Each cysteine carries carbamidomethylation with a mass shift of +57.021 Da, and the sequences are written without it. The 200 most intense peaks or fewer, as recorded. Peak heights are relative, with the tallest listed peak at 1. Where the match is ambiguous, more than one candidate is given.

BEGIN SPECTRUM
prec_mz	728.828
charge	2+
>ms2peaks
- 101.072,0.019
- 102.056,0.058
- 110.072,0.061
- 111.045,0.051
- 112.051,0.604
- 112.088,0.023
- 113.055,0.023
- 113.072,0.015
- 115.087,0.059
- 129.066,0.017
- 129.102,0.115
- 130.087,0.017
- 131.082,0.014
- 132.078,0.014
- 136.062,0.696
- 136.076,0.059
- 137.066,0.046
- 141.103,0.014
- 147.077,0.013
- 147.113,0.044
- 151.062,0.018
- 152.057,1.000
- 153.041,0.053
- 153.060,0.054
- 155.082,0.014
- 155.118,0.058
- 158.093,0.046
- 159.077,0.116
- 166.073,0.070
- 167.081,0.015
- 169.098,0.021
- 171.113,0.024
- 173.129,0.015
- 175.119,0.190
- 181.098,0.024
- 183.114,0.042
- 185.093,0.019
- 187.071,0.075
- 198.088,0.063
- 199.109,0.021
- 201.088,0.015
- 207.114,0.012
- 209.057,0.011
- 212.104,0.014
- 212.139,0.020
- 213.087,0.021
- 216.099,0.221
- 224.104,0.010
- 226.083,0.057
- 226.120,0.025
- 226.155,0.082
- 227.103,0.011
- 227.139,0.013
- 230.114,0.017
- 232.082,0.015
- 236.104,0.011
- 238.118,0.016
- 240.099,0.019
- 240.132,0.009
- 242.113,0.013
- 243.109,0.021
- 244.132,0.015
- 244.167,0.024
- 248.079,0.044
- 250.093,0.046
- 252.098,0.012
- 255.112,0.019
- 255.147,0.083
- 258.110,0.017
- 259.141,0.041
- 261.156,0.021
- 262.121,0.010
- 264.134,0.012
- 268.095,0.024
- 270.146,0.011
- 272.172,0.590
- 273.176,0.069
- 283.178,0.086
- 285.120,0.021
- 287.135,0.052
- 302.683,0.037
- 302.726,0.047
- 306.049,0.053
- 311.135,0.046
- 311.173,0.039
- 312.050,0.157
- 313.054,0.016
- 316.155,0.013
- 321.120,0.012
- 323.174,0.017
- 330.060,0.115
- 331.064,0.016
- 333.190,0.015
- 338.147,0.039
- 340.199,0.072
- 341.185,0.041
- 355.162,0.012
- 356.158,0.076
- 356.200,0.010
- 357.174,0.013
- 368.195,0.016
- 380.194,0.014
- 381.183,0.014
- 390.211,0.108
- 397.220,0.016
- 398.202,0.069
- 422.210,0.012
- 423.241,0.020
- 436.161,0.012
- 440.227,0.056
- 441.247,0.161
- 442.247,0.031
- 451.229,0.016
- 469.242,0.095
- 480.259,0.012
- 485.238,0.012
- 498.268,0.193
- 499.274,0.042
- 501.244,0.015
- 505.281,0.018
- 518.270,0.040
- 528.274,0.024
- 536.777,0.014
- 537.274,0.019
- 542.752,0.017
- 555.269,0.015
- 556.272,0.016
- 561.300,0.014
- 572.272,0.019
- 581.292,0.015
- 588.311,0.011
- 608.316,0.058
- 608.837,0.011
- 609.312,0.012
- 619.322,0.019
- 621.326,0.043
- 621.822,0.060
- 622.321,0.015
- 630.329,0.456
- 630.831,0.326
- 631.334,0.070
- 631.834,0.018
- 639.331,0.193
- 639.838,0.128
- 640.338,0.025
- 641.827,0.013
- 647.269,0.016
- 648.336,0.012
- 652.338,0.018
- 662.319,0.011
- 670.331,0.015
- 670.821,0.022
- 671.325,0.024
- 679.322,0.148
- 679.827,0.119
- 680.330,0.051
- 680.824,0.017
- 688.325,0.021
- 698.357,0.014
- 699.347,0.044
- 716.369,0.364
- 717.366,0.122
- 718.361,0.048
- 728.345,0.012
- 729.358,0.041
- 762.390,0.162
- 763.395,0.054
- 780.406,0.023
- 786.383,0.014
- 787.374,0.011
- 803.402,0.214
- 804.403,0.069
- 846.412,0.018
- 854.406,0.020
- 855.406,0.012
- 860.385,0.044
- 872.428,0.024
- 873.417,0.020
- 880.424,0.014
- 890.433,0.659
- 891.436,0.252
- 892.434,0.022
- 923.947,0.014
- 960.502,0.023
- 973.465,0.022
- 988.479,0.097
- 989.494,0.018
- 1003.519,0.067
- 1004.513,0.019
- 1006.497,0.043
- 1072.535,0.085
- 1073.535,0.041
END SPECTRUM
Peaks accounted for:
  175.119 y(1) +R
  333.190 y(3) +GT
  390.211 y(4) +G
  518.270 y(5) +Q
  619.322 y(6) +T
  716.369 y(7) +P
  803.402 y(8) +S
  890.433 y(9) +S
  1003.519 y(10) +I
  159.077 b(2) +TG
  216.099 b(3) +G
  287.135 b(4) +A
  158.093 y(1)-NH3
  259.141 y(2)-NH3
  501.244 y(5)-NH3
  698.357 y(7)-H2O
  699.347 y(7)-NH3
  786.383 y(8)-NH3
  872.428 y(9)-H2O
  873.417 y(9)-NH3
  1072.535 y(11)-H3PO4
  536.777 y(11)-H3PO4(2+)
  198.088 b(3)-H2O
  356.158 b(5)-H3PO4
  469.242 b(6)-H3PO4
  556.272 b(7)-H3PO4
  131.082 a(2)
  243.109 int(QGG)
  101.072 imm. Q
  112.088 imm. R-NH3
  537.274 y(11)-H3PO4(2+) M+1
  717.366 y(7) M+1
  804.403 y(8) M+1
  891.436 y(9) M+1
  892.434 y(9) M+2
  1073.535 y(11)-H3PO4 M+1
Rank 1: TGGAS[Phospho]ISSPTQGGTR, 99%
Mods: phosphorylation on S5 | Chemical formula: C54H94N19O26P | Theoretical neutral mass: 1455.6355 Da | Matched intensity: 26% | Protein match: GTPase Ras2p (NCU06111, Q7S5H7) | Position in protein: 20-34 | Stretches of unproven order: T1-G2, G13-T14

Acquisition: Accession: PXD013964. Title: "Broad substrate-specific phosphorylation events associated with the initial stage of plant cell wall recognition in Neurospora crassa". The origin of the sample is Neurospora crassa. Proteins were cut into peptides with trypsin. The peptides were measured on Q Exactive.